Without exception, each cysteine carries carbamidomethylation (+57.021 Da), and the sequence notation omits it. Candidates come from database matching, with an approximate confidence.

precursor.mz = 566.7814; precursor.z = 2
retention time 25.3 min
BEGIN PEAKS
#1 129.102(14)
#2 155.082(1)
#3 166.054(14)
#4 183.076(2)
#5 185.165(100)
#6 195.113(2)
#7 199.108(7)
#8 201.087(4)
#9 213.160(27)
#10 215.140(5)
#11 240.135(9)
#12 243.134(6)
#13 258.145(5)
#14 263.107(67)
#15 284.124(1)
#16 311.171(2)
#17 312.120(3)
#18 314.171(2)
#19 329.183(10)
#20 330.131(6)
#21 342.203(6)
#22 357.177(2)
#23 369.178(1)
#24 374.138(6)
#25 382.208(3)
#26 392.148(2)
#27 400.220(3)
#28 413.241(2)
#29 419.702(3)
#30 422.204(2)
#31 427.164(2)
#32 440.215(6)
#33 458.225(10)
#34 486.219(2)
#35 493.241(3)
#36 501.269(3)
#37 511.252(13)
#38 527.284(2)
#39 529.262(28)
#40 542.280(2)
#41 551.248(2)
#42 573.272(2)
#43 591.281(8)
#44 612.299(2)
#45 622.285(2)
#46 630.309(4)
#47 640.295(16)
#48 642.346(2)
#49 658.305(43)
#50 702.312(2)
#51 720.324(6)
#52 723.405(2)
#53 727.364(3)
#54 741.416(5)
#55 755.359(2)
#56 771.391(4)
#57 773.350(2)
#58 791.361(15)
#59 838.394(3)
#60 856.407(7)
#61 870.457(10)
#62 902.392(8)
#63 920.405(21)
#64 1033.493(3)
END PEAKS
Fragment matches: 166.054 y1 +M[Oxidation]; 263.107 y2 +P; 392.148 y3 +E; 591.281 y5 +KA; 720.324 y6 +E; 791.361 y7 +A; 920.405 y8 +E; 1033.493 y9 +I; 213.160 b2 +VI; 342.203 b3 +E; 413.241 b4 +A; 542.280 b5 +E; 741.416 b7 +KA; 870.457 b8 +E; 199.108 y2-CH4SO; 374.138 y3-H2O; 527.284 y5-CH4SO; 573.272 y5-H2O; 702.312 y6-H2O; 727.364 y7-CH4SO; 773.350 y7-H2O; 856.407 y8-CH4SO; 902.392 y8-H2O; 723.405 b7-H2O; 185.165 a2; 183.076 internal EA-H2O; 201.087 internal EA; 215.140 internal IE-CO; 240.135 internal EK-H2O; 243.134 internal IE; 258.145 internal EK; 311.171 internal AEK-H2O; 312.120 internal EAE-H2O; 314.171 internal IEA; 329.183 internal AEK; 330.131 internal EAE; 400.220 internal AEKA; 458.225 internal EAEK
Peptide: VIEAEKAEPM[Oxidation] (prob. 99%)
Mods: oxidation on M10
Formula: C48H81N11O18S
Calculated monoisotopic mass: 1131.5482 Da
Bonds covered: 8 of 9
From protein: Myosin-binding protein C, cardiac-type (MYBPC3, Q14896)
Position in protein: 94-103
Neutral mass: 1131.548 Da
Residues whose order the peaks leave open: K6-A7

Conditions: Sampled organism(s): Homo sapiens. Sample details: clinical group: histologically normal; time: fetal; material: heart; extract: basic reversed-phase peptide fractionation; method: basic reversed-phase fractionation, LTQ Orbitrap Elite; fraction: 05. How were the ions fragmented? By HCD.